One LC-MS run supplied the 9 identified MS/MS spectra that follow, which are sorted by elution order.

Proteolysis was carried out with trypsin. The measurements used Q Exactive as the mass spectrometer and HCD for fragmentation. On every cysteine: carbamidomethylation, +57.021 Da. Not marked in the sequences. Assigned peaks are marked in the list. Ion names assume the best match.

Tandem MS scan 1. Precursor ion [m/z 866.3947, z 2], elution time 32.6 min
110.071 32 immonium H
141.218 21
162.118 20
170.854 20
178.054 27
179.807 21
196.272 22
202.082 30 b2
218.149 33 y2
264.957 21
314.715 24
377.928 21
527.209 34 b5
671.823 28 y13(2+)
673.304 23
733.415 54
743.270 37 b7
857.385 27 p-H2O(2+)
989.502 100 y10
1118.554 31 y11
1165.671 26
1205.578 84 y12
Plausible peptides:
1) SNMGHSEPASGLCSVAK (90%)

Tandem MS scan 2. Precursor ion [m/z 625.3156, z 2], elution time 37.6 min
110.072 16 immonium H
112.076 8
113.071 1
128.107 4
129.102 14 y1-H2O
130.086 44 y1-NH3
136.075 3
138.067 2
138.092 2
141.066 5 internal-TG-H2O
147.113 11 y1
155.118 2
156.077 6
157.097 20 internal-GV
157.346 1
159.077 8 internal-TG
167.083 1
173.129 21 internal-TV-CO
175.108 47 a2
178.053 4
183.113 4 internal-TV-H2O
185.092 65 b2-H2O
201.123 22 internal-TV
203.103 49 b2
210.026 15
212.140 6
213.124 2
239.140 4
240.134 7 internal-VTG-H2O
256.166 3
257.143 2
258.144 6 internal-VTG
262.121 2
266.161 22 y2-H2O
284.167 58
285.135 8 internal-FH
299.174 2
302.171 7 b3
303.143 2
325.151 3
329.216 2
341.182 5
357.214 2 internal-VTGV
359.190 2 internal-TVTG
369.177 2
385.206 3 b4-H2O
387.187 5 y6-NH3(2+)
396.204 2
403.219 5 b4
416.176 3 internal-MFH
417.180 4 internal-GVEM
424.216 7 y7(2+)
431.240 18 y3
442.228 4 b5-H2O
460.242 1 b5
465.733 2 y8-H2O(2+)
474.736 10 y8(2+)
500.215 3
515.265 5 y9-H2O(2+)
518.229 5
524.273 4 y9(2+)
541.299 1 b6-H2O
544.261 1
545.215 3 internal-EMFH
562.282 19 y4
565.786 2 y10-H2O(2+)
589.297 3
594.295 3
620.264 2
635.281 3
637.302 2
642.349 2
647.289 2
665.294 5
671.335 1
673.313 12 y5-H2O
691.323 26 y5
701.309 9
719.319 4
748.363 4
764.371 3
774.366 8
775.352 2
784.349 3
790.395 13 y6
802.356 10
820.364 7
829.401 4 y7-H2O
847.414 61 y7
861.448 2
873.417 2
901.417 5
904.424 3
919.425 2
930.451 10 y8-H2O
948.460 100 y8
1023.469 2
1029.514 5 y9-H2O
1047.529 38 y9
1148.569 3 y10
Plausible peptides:
1) TTVTGVEMFHK (99%)

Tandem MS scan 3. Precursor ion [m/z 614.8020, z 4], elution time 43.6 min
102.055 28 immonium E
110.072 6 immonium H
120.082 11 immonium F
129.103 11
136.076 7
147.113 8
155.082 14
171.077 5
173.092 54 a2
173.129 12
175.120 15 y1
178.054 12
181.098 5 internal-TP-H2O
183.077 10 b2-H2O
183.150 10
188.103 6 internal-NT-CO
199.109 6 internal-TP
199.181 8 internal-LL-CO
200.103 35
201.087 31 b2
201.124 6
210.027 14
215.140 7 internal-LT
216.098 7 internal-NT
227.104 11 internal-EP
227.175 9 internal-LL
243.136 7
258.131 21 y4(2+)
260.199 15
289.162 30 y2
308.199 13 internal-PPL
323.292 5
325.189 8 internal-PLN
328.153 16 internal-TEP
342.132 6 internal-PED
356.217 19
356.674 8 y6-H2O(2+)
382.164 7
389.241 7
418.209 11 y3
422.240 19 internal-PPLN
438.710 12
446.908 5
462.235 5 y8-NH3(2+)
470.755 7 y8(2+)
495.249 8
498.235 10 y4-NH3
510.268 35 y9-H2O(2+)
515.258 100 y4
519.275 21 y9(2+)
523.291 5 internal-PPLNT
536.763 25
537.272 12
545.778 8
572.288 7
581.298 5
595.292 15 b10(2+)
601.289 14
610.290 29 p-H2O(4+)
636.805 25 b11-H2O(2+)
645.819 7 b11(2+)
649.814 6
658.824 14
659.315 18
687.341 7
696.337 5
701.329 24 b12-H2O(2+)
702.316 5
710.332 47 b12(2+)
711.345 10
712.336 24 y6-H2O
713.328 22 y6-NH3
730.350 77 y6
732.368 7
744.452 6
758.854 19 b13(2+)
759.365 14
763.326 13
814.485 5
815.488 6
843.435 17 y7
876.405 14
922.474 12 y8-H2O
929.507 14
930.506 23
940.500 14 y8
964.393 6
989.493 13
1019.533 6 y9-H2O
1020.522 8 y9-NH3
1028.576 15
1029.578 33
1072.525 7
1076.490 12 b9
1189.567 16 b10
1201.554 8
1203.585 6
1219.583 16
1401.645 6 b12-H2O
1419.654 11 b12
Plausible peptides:
1) AEPEDHHFLLTEPPLNTPENR (99%)

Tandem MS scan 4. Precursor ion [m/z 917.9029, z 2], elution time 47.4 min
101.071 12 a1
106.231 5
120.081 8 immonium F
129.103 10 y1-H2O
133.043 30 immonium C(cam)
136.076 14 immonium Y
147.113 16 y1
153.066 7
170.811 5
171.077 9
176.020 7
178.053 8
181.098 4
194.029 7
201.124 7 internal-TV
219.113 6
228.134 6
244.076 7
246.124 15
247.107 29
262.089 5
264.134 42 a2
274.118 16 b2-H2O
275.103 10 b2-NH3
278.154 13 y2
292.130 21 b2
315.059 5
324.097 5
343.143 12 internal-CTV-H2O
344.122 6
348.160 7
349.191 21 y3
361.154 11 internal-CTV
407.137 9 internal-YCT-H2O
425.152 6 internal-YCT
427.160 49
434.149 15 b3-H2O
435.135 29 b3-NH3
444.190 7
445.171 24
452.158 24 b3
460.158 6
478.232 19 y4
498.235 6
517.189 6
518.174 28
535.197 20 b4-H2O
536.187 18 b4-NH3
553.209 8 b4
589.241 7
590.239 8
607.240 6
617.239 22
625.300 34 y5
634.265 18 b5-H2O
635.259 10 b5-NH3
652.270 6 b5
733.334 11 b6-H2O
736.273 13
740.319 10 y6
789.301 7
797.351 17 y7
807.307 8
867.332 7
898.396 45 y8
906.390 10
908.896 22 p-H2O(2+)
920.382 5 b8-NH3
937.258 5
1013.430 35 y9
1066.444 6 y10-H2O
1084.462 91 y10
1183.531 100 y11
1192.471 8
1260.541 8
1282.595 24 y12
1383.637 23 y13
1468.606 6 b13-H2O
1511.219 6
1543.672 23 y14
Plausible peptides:
1) QYCTVVADTGDFEAMK (99%)

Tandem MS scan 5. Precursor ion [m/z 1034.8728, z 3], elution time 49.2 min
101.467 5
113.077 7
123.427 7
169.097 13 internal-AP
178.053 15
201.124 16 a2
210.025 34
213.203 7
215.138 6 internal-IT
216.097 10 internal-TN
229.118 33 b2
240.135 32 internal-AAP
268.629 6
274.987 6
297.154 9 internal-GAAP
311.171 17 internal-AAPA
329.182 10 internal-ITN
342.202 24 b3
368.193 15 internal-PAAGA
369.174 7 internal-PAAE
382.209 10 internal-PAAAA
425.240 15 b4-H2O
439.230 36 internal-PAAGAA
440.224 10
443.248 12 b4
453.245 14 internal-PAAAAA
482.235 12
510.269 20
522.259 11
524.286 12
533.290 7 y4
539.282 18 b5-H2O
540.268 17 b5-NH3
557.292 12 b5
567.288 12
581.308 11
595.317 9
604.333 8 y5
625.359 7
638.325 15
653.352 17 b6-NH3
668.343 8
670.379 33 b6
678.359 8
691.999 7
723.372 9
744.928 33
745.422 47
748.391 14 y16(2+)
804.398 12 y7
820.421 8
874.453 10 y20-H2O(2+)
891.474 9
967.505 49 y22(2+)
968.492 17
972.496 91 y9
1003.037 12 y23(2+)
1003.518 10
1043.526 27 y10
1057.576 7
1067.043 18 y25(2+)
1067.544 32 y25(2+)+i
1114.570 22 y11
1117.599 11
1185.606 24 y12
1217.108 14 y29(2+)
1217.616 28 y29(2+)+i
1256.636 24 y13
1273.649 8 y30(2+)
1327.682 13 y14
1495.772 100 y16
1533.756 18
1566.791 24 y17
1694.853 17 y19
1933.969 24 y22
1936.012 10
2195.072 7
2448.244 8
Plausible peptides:
1) DLITNIGSGVGAAPAAGAAPAAAAAAPAAEAKEEK (99%)

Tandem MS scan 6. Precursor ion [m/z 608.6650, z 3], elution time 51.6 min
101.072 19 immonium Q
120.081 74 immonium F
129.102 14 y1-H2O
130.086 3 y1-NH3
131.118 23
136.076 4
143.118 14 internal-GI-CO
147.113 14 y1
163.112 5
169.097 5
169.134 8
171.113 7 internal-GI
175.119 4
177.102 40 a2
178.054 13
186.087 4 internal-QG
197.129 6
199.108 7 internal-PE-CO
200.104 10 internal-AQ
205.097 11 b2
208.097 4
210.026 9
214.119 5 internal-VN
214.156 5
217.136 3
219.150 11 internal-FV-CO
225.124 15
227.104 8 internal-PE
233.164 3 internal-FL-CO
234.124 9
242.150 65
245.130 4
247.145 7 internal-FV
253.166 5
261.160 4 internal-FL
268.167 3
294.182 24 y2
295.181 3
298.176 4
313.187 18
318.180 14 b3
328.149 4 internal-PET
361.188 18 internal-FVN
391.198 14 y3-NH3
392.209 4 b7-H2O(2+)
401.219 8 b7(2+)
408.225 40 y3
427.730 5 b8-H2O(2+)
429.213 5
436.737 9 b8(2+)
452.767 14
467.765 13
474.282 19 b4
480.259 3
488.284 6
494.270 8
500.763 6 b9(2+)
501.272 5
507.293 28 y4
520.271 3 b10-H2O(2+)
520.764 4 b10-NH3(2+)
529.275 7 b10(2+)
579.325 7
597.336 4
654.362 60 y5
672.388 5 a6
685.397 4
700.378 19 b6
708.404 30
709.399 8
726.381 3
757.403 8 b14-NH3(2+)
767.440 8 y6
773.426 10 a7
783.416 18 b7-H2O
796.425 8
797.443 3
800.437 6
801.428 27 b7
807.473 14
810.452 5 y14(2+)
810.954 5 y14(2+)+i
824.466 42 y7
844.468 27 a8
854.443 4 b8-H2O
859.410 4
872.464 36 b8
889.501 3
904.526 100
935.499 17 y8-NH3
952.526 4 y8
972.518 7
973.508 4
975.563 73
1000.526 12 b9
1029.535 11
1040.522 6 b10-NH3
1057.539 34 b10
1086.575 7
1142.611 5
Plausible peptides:
1) GFLRPETAQGIFVNFK (99%)
Another precursor seems to contribute: LQAPVTLFTAR (2+), giving 175.119 [y1], 242.150 [b2], 313.187 [b3], 494.270 [y4], 708.404 [y6], 807.473 [y7], 904.526 [y8], 975.563 [y9]

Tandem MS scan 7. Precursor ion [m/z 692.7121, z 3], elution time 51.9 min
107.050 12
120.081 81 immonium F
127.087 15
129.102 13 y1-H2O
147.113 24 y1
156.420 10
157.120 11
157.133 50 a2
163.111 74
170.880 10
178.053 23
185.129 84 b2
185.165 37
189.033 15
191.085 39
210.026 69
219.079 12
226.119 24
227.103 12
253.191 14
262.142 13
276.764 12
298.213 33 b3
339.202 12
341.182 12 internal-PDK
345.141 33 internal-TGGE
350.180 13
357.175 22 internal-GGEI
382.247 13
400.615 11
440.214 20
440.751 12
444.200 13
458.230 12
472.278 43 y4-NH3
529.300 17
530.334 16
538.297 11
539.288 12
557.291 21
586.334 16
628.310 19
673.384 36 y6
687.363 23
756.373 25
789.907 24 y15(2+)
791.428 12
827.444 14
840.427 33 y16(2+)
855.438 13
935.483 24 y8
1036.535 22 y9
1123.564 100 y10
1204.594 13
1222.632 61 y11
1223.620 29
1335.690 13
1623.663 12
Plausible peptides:
1) LALVTGGEIVSTFDSPDKVK (99%)

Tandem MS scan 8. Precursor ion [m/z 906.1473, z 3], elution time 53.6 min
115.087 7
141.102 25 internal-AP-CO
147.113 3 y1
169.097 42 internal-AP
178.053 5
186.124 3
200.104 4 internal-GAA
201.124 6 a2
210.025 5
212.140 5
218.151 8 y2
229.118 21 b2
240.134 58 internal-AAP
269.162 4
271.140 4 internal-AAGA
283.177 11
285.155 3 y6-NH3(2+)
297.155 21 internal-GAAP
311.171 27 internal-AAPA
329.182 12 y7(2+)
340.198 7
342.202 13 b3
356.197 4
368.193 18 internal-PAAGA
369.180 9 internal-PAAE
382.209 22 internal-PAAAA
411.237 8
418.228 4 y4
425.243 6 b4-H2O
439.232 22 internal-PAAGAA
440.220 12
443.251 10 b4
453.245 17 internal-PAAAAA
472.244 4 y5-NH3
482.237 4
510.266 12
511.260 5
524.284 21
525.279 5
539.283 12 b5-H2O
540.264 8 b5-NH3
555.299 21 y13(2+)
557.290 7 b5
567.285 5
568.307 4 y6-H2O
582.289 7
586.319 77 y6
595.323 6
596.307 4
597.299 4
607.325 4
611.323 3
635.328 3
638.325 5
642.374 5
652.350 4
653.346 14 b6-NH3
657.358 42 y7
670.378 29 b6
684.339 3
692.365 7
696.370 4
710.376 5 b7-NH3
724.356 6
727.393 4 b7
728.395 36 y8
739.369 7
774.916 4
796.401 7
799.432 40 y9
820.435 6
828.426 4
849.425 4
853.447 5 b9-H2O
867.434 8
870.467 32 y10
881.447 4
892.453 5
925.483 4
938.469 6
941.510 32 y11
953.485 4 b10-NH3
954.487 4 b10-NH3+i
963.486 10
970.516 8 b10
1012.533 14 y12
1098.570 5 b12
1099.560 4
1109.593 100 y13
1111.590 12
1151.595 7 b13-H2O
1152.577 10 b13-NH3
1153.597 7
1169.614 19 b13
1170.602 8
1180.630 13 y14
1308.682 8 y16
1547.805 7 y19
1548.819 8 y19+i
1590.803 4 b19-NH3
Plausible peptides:
1) DLITNIGSGVGAAPAAGAAPAAAAAAPAAEAK (99%)

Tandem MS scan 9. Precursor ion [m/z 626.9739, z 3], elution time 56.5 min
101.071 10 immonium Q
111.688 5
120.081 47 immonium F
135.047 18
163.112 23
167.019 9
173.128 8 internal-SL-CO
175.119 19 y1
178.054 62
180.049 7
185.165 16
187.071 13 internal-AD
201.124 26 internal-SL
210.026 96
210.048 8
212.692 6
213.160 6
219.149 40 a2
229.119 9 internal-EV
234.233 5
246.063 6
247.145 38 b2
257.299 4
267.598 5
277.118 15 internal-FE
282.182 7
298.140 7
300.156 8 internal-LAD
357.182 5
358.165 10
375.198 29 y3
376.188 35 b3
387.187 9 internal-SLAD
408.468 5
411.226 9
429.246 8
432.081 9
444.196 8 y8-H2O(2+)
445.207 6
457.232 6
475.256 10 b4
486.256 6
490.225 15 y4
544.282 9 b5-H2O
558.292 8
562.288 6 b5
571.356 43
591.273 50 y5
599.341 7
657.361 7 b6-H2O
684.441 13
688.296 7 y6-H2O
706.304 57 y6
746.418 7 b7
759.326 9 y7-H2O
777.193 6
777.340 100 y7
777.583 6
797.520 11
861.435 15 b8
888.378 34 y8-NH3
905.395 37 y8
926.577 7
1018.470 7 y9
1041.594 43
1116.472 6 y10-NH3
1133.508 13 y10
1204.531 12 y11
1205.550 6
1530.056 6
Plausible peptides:
1) VFEVSLADLQADTDAER (99%)
Another precursor seems to contribute: IVDELIPSVLR (2+), giving 213.160 [b2], 457.232 [b4], 571.356 [y5], 684.441 [y6], 797.520 [y7], 1041.594 [y9]